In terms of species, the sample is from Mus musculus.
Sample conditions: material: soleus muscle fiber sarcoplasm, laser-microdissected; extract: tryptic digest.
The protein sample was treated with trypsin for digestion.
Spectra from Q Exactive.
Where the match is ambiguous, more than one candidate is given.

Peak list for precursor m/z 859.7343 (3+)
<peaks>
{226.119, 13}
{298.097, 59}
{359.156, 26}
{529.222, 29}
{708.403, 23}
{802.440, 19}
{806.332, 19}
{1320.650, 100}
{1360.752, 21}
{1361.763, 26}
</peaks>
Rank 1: C[Carbamidomethyl]HYMTIHNVTPDDEGVYSVIAR, 60%
Measured neutral mass: 2576.181 Da
Ions assigned: b2 = 298.097, b8 2+ = 529.222, y6 = 708.403, b6 = 806.332, y12 = 1320.650